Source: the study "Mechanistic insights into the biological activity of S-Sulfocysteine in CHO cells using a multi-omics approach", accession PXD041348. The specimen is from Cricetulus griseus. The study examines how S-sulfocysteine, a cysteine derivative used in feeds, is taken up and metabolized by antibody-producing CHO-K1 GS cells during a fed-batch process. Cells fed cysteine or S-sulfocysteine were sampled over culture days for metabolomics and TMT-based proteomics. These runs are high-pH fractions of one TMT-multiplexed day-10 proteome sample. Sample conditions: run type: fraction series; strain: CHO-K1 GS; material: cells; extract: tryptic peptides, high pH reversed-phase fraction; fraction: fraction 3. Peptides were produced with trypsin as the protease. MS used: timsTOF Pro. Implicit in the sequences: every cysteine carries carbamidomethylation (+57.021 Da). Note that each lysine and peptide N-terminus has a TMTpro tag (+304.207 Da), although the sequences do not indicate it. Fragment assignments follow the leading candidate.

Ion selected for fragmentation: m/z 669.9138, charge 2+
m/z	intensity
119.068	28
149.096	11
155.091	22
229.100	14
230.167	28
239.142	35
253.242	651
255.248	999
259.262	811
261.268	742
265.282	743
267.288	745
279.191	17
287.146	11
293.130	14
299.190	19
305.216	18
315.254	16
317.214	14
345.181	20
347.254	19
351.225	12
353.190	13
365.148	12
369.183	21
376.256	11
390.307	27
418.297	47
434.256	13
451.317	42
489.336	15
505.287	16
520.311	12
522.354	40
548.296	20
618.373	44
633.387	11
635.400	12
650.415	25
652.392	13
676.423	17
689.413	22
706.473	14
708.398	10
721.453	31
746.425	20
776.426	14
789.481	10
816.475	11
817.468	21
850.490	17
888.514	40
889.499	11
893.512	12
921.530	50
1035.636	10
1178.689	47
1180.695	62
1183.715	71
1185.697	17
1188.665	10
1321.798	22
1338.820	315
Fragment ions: cleaved tag (305.216); a1+ (390.307); b1+ (418.297); y1+ (451.317); b2+ (489.336); y2+ (522.354); b3+ (618.373); y3-NH3+ (633.387); y3+ (650.415); b4+ (689.413); y4+ (721.453); a5+ (789.481); b5+ (817.468); y5+ (850.490); b6+ (888.514); y6+ (921.530); prec+ (1338.820)
Best match: IAEAQAK
Probability: 0.90
Modified residues: only the fixed ones
Chemical formula: C47[13C]14H105N11[15N]4O17
Monoisotopic mass: 1337.8164 Da
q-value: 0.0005
Neutral mass: 1337.813 Da
Stretches of unproven order: none